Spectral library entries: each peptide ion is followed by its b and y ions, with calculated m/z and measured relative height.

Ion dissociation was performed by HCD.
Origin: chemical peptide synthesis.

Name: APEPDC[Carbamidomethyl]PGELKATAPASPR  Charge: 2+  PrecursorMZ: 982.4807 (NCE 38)
169.097 : 23 [b2]
175.119 : 9 [y1]
272.172 : 13 [y2]
298.140 : 19 [b3]
359.204 : 8 [y3]
510.219 : 3 [b5]
527.294 : 50 [y5]
598.331 : 24 [y6]
599.333 : 7 [y12²⁺]
647.859 : 23 [y13²⁺]
670.250 : 4 [b6]
699.378 : 31 [y7]
727.875 : 36 [y14²⁺]
770.416 : 63 [y8]
785.388 : 8 [y15²⁺]
833.914 : 76 [y16²⁺]
898.510 : 53 [y9]
946.962 : 9 [y18²⁺]
1011.595 : 42 [y10]
1140.637 : 10 [y11]
1197.659 : 17 [y12]
1294.711 : 100 [y13]
1454.742 : 14 [y14]
1569.769 : 4 [y15]
1666.822 : 10 [y16]

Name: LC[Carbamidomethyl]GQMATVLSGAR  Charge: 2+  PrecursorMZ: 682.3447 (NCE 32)
175.119 : 9 [y1]
246.156 : 1 [y2]
274.122 : 42 [b2]
303.178 : 7 [y3]
331.143 : 8 [b3]
390.210 : 17 [y4]
459.202 : 9 [b4]
503.294 : 22 [y5]
517.277 : 1 [y10²⁺]
590.242 : 3 [b5]
602.362 : 18 [y6]
625.803 : 3 [y12²⁺]
661.280 : 2 [b6]
703.410 : 45 [y7]
774.447 : 65 [y8]
861.396 : 1 [b8]
905.487 : 63 [y9]
1033.546 : 12 [y10]
1090.567 : 100 [y11]
1250.598 : 7 [y12]

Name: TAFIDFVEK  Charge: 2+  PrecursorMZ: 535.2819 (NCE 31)
147.113 : 4 [y1]
173.092 : 52 [b2]
276.155 : 10 [y2]
320.160 : 13 [b3]
375.224 : 9 [y3]
375.705 : 1 [y6²⁺]
433.245 : 1 [b4]
449.239 : 6 [y7²⁺]
522.292 : 16 [y4]
548.271 : 1 [b5]
637.319 : 52 [y5]
750.403 : 50 [y6]
897.472 : 100 [y7]
968.509 : 10 [y8]

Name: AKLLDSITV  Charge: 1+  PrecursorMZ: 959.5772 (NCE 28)
200.139 : 20 [b2]
313.223 : 17 [b3]
426.307 : 18 [b4]
541.334 : 82 [b5]
628.366 : 52 [b6]
741.451 : 100 [b7]
842.498 : 36 [b8]

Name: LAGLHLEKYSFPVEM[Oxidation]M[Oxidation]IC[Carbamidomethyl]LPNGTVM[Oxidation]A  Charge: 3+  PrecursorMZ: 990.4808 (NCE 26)
185.128 : 2 [b2]
237.090 : 100 [y2]
242.150 : 3 [b3]
336.159 : 20 [y3]
492.293 : 8 [b5]
494.228 : 3 [y5]
605.377 : 6 [b6]
630.343 : 6 [b11²⁺]
705.324 : 38 [y7]
728.403 : 6 [b13²⁺]
734.420 : 8 [b7]
792.925 : 4 [b14²⁺]
818.408 : 6 [y8]
862.515 : 4 [b8]
866.442 : 8 [b15²⁺]
939.960 : 14 [b16²⁺]
996.502 : 17 [b17²⁺]
1025.578 : 7 [b9]
1076.517 : 18 [b18²⁺]
1112.610 : 6 [b10]
1133.059 : 53 [b19²⁺]
1238.607 : 9 [b21²⁺]
1259.678 : 23 [b11]
1267.118 : 3 [b22²⁺]
1317.642 : 4 [b23²⁺]
1367.176 : 5 [b24²⁺]
1455.799 : 7 [b13]
1584.842 : 4 [b14]

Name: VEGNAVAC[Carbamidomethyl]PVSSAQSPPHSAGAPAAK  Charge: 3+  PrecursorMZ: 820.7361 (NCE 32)
147.113 : 7 [y1]
218.150 : 10 [y2]
229.118 : 33 [b2]
286.140 : 8 [b3]
289.187 : 2 [y3]
386.240 : 64 [y4]
400.183 : 12 [b4]
405.217 : 4 [y9²⁺]
453.743 : 3 [y10²⁺]
457.277 : 7 [y5]
471.220 : 42 [b5]
502.270 : 35 [y11²⁺]
514.298 : 15 [y6]
545.786 : 6 [y12²⁺]
570.288 : 24 [b6]
585.336 : 15 [y7]
609.815 : 2 [y13²⁺]
641.325 : 4 [b7]
645.333 : 6 [y14²⁺]
672.367 : 20 [y8]
688.849 : 8 [y15²⁺]
732.365 : 29 [y16²⁺]
781.900 : 5 [y17²⁺]
801.356 : 7 [b8]
809.426 : 15 [y9]
830.426 : 100 [y18²⁺]
906.479 : 21 [y10]
910.441 : 32 [y19²⁺]
945.960 : 35 [y20²⁺]
995.494 : 10 [y21²⁺]
1003.532 : 97 [y11]
1031.013 : 4 [y22²⁺]
1084.509 : 1 [b11]
1090.564 : 39 [y12]
1116.545 : 5 [y24²⁺]
1218.623 : 10 [y13]
1289.660 : 13 [y14]
1376.692 : 14 [y15]
1463.724 : 24 [y16]
1562.792 : 3 [y17]
1659.845 : 11 [y18]

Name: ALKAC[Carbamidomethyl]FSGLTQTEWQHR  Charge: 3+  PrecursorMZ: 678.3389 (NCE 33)
175.119 : 40 [y1]
185.128 : 11 [b2]
312.178 : 37 [y2]
313.223 : 5 [b3]
313.662 : 6 [y4²⁺]
378.183 : 3 [y5²⁺]
384.261 : 25 [b4]
418.210 : 2 [b8²⁺]
428.707 : 11 [y6²⁺]
440.236 : 39 [y3]
492.736 : 2 [y7²⁺]
525.276 : 6 [b10²⁺]
543.260 : 11 [y8²⁺]
544.291 : 8 [b5]
626.316 : 80 [y4]
628.313 : 10 [y10²⁺]
671.829 : 9 [y11²⁺]
691.360 : 9 [b6]
745.363 : 6 [y12²⁺]
755.358 : 61 [y5]
778.392 : 5 [b7]
825.378 : 10 [y13²⁺]
835.413 : 32 [b8]
856.406 : 100 [y6]
860.897 : 10 [y14²⁺]
924.944 : 11 [y15²⁺]
948.497 : 16 [b9]
984.465 : 50 [y7]
1049.545 : 6 [b10]
1085.512 : 43 [y8]
1198.596 : 3 [y9]
1255.618 : 11 [y10]
1342.650 : 8 [y11]
1489.718 : 2 [y12]

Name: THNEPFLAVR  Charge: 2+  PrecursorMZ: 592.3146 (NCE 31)
175.119 : 11 [y1]
239.114 : 79 [b2]
274.187 : 3 [y2]
345.224 : 5 [y3]
351.719 : 1 [y6²⁺]
353.157 : 15 [b3]
458.309 : 2 [y4]
482.199 : 15 [b4]
541.791 : 31 [y9²⁺]
605.377 : 3 [y5]
702.430 : 63 [y6]
726.321 : 1 [b6]
831.472 : 24 [y7]
839.405 : 1 [b7]
910.442 : 2 [b8]
945.515 : 100 [y8]
1009.510 : 1 [b9]
1082.574 : 1 [y9]

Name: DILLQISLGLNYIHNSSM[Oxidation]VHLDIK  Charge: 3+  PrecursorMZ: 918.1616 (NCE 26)
229.118 : 53 [b2]
342.202 : 100 [b3]
455.286 : 29 [b4]
488.308 : 7 [y4]
583.345 : 14 [b5]
696.429 : 22 [b6]
900.459 : 12 [y15²⁺]
928.970 : 56 [y16²⁺]
985.512 : 31 [y17²⁺]
1029.028 : 99 [y18²⁺]
1085.570 : 87 [y19²⁺]
1149.599 : 71 [y20²⁺]
1189.630 : 9 [b21²⁺]
1206.141 : 46 [y21²⁺]
1262.683 : 33 [y22²⁺]

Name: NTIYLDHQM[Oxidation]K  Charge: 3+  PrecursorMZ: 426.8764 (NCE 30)
147.113 : 15 [y1]
216.098 : 15 [b2]
280.136 : 11 [y4²⁺]
294.148 : 9 [y2]
329.182 : 2 [b3]
337.650 : 16 [y5²⁺]
394.192 : 44 [y6²⁺]
422.207 : 7 [y3]
475.724 : 100 [y7²⁺]
532.266 : 14 [y8²⁺]
559.266 : 21 [y4]
582.790 : 2 [y9²⁺]
674.293 : 34 [y5]
787.377 : 28 [y6]
950.440 : 17 [y7]

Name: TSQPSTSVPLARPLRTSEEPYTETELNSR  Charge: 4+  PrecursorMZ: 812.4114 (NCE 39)
175.119 : 27 [y1]
189.087 : 24 [b2]
262.151 : 9 [y2]
317.146 : 4 [b3]
376.194 : 9 [y3]
489.278 : 36 [y4]
605.291 : 2 [y10²⁺]
618.321 : 11 [y5]
719.368 : 27 [y6]
750.377 : 3 [y19³⁺]
820.422 : 18 [y21³⁺]
848.411 : 12 [y7]
853.445 : 7 [y22³⁺]
877.108 : 1 [b24³⁺]
882.456 : 15 [y23³⁺]
906.424 : 2 [y15²⁺]
916.138 : 11 [y24³⁺]
945.149 : 30 [y25³⁺]
949.458 : 16 [y8]
957.817 : 2 [b26³⁺]
977.500 : 100 [y26³⁺]
1011.492 : 10 [y17²⁺]
1112.522 : 7 [y9]
1200.114 : 10 [b22²⁺]
1209.575 : 44 [y10]
1230.130 : 5 [y21²⁺]
1264.635 : 3 [b23²⁺]
1315.159 : 4 [b24²⁺]
1338.617 : 6 [y11]
1554.692 : 2 [y13]
1655.740 : 2 [y14]

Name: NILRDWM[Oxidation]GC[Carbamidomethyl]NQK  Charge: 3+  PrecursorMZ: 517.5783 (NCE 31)
138.089 : 1 [y2²⁺]
147.113 : 8 [y1]
228.134 : 11 [b2]
275.126 : 1 [y4²⁺]
275.171 : 3 [y2]
303.637 : 1 [y5²⁺]
341.218 : 1 [b3]
377.155 : 1 [y6²⁺]
389.214 : 6 [y3]
473.234 : 1 [b7²⁺]
497.319 : 1 [b4]
549.245 : 4 [y4]
605.758 : 16 [y9²⁺]
606.266 : 42 [y5]
612.346 : 3 [b5]
662.300 : 100 [y10²⁺]
718.842 : 7 [y11²⁺]
753.302 : 5 [y6]
798.426 : 3 [b6]
939.381 : 1 [y7]
1054.408 : 1 [y8]